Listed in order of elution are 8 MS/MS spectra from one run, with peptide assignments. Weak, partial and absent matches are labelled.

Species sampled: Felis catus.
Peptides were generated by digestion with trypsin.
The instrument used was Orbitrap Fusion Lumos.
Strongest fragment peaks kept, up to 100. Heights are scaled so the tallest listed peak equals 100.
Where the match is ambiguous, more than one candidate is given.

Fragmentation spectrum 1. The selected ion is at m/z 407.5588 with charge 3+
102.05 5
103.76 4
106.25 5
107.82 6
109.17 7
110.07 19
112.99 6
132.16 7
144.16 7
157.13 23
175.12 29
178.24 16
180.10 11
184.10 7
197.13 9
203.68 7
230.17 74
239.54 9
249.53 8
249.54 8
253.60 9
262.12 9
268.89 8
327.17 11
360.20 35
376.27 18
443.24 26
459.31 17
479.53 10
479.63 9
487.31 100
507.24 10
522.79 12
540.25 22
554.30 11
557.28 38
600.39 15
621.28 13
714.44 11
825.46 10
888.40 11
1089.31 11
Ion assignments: 102.05 = Imm-E, 175.12 = y1, 230.17 = cleaved tag, 360.20 = y3, 443.24 = y4-CH4SO, 459.31 = a2, 487.31 = b2, 507.24 = y4, 557.28 = y5-CH4SO, 600.39 = b3, 621.28 = y5, 714.44 = b4
Candidates, best first:
1. K(tmt)ELNM(ox)GQR | 80%

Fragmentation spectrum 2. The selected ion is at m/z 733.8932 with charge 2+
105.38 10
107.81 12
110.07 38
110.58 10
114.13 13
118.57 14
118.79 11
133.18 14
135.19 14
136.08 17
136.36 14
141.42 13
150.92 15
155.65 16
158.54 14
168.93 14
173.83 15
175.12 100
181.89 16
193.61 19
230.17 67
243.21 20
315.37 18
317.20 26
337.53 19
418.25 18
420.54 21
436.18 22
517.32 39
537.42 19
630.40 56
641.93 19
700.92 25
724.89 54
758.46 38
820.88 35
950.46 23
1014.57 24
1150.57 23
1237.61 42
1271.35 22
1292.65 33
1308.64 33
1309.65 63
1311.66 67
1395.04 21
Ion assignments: 136.08 = Imm-Y, 175.12 = y1, 230.17 = cleaved tag, 317.20 = b1, 418.25 = b2, 436.18 = y3-NH3, 517.32 = b3, 630.40 = b4, 724.89 = parent-H2O++, 758.46 = b5, 950.46 = y7, 1014.57 = b7, 1150.57 = y9, 1292.65 = b9
Candidates, best first:
1. (tmt)-STVLQQQYN(deam)R | 98%

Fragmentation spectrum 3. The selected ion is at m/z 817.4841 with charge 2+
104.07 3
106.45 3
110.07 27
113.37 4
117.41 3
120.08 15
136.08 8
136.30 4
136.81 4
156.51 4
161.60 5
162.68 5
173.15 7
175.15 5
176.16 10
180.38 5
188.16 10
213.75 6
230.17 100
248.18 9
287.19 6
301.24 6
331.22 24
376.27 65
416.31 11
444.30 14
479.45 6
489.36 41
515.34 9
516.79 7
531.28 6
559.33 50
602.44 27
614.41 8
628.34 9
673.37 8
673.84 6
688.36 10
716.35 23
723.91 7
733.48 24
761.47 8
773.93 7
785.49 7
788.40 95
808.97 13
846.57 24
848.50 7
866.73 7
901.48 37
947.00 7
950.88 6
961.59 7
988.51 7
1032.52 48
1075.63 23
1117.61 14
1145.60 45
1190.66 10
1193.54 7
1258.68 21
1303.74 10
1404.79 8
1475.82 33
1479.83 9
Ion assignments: 230.17 = cleaved tag, 331.22 = b1, 376.27 = y1, 416.31 = a2, 444.30 = b2, 489.36 = y2, 559.33 = b3, 602.44 = y3, 673.37 = b4, 733.48 = y4, 788.40 = b5, 808.97 = parent-NH3++, 846.57 = y5, 901.48 = b6, 961.59 = y6, 1032.52 = b7, 1075.63 = y7, 1117.61 = a8, 1145.60 = b8, 1190.66 = y8, 1258.68 = b9, 1303.74 = y9
Candidates, best first:
1. (tmt)-TIDNDIMLIK(tmt) | 50%
2. (tmt)-TLDNDIMLIK(tmt) | 50%
These differ only by I and L, which have the same mass.

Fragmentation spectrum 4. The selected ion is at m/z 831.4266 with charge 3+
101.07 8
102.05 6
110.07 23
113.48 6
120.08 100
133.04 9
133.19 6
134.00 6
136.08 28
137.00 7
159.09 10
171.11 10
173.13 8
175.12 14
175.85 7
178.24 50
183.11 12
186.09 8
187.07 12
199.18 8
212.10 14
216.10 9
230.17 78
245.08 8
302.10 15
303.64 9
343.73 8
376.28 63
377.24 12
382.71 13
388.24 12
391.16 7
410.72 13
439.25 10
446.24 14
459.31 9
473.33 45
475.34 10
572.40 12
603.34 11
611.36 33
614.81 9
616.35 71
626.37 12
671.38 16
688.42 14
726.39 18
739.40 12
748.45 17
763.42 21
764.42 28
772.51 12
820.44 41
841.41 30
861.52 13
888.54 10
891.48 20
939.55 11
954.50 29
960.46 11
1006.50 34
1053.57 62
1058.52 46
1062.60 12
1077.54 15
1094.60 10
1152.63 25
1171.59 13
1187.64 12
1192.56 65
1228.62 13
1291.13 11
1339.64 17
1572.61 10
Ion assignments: 110.07 = Imm-H, 120.08 = Imm-F, 175.12 = y1, 187.07 = AD internal, 230.17 = cleaved tag, 302.10 = DAD internal, 388.24 = b2, 391.16 = DFGA internal, 473.33 = a3, 611.36 = y5, 616.35 = b4, 726.39 = y6, 763.42 = b5, 764.42 = b5 M+1, 820.44 = b6, 841.41 = y7, 891.48 = b7, 954.50 = y8, 1006.50 = b8, 1053.57 = y9, 1077.54 = b9, 1152.63 = y10, 1192.56 = b10, 1339.64 = b11
Candidates, best first:
1. (tmt)-GTLDFGADADFVVLDDSLHVR picked at isotope +1 | 99%

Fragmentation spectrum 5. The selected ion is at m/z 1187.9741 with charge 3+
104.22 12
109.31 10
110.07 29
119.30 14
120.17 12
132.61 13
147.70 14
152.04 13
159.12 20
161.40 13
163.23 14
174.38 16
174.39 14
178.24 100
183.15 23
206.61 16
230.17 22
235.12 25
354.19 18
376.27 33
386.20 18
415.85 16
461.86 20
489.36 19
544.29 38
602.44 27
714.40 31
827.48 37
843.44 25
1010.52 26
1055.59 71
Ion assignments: 110.07 = Imm-H, 230.17 = cleaved tag, 235.12 = HP internal, 376.27 = y1, 489.36 = y2, 544.29 = b3, 602.44 = y3, 714.40 = b5, 827.48 = b6, 1010.52 = y15++, 1055.59 = b8
Candidates, best first:
1. (tmt)-AQDGIILDLPLYPTHPQDFHEVDDLIK(tmt) picked at isotope +1 | 90%

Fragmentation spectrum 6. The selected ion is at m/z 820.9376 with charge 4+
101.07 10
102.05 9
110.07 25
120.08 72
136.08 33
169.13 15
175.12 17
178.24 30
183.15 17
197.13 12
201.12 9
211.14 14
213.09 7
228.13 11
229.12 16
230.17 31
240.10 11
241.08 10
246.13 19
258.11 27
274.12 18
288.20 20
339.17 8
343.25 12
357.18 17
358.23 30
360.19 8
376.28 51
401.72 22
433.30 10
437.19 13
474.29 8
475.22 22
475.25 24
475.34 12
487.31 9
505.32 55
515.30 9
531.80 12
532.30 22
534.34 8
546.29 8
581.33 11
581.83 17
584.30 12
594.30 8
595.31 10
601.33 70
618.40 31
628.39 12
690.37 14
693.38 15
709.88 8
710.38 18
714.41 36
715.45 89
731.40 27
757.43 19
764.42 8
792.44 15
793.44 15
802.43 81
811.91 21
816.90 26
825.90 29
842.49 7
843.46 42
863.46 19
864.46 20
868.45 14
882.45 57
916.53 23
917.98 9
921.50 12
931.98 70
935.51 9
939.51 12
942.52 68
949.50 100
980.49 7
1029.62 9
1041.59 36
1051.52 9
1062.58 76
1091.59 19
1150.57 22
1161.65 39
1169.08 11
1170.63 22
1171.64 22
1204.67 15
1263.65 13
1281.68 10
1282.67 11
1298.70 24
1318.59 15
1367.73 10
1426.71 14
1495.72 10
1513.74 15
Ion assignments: 102.05 = Imm-E, 110.07 = Imm-H, 120.08 = Imm-F, 136.08 = Imm-Y, 230.17 = cleaved tag, 358.23 = y4++, 360.19 = PVY internal, 376.28 = y1, 475.22 = PVYD internal, 487.31 = a3, 505.32 = y2, 515.30 = b3, 618.40 = y3, 628.39 = b4, 715.45 = y4, 757.43 = b5, 816.90 = b12-H2O++, 825.90 = b12++, 882.45 = b13++, 931.98 = b14++, 1150.57 = b8, 1169.08 = b18++, 1263.65 = b9, 1426.71 = b10, 1495.72 = b11-H2O, 1513.74 = b11
Candidates, best first:
1. (tmt)-EVGIEFMDLYSHLVPVYDVEPLEK(tmt) picked at isotope +1 | 99%

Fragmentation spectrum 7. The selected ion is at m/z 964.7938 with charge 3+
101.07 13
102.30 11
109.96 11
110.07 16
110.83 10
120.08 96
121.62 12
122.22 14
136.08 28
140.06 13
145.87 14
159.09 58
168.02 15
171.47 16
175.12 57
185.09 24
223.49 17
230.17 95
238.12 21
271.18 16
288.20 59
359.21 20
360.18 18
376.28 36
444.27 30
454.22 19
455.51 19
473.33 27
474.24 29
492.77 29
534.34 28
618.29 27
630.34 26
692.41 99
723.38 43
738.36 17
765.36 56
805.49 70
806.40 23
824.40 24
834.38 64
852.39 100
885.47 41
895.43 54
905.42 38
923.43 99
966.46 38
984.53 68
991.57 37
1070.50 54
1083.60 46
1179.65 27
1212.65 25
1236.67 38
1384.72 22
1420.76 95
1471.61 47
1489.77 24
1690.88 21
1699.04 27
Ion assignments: 120.08 = Imm-F, 159.09 = Imm-W, 175.12 = y1, 185.09 = PS internal, 230.17 = cleaved tag, 271.18 = y2-NH3, 288.20 = y2, 359.21 = b1, 474.24 = b2, 534.34 = y4, 618.29 = b4, 692.41 = y6, 765.36 = b5, 805.49 = y7, 824.40 = a6, 834.38 = b6-H2O, 852.39 = b6, 895.43 = a7, 905.42 = b7-H2O, 923.43 = b7, 991.57 = y8, 1070.50 = b8, 1179.65 = y10, 1236.67 = y11, 1420.76 = y13, 1471.61 = b12
Candidates, best first:
1. (tmt)-EDGSFSAFGNDDPSGSTWLSAFVLR picked at isotope +1 | 99%

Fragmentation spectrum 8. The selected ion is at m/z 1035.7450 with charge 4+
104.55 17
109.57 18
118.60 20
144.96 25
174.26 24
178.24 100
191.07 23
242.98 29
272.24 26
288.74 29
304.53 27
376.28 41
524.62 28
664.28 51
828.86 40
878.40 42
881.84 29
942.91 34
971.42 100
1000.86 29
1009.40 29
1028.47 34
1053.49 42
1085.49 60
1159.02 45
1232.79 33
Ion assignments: 376.28 = y1, 664.28 = b11++, 828.86 = b14++, 878.40 = b15++, 942.91 = b16++, 971.42 = b17++, 1053.49 = y7
Candidates, best first:
1. (tmt)-DSC(cam)QGDSGGPHVTEVEGINFLTGIISWGEEC(cam)AMK(tmt) picked at isotope +1 | 55%